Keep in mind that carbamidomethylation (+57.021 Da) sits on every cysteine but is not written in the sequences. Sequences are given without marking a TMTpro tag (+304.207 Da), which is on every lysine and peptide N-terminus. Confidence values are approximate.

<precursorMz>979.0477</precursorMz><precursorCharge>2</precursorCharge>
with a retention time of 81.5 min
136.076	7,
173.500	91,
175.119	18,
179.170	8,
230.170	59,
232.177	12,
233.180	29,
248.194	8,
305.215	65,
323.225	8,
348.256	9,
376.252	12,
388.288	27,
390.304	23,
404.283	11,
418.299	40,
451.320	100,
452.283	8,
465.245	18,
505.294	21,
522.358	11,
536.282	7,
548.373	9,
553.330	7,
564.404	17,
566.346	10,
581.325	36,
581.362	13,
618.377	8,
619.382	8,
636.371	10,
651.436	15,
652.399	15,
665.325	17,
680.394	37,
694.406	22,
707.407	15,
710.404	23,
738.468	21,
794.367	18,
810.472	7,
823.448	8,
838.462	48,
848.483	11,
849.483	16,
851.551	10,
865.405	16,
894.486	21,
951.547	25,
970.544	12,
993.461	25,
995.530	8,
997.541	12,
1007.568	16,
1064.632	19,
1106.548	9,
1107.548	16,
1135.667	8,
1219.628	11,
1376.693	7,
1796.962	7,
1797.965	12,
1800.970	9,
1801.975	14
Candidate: CAEEAQLISSLK
Estimated confidence: high
Modified residues: only the fixed ones; Chemical formula: C72[13C]14H147N17[15N]4O27S; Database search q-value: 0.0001; From protein: Epidermal growth factor receptor pathway substrate 15 (Eps15, A0A8I5YC99); Species: Rattus norvegicus; Neutral mass: 1956.081 Da
Fragment matches:
451.320: y1
564.404: y2
651.436: y3
738.468: y4
851.551: y5
465.245: b1
536.282: b2
665.325: b3
794.367: b4
865.405: b5
993.461: b6
1106.548: b7
1219.628: b8
970.544: precursor-NH3(2+)
305.215: cleaved tag
Looks chimeric with: LYEQILAENEK (2+), giving b2 581.362, y3 694.406, b3 710.404, y4 823.448, b4 838.462, y5 894.486, b5 951.547, y6 1007.568, b6 1064.632, b7 1135.667

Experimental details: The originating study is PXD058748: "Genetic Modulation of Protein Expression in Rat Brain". Derived from Rattus norvegicus. Experimental condition: material: whole brain. Proteins were cut into peptides with trypsin. Note that the data were acquired on Orbitrap Fusion with HCD fragmentation.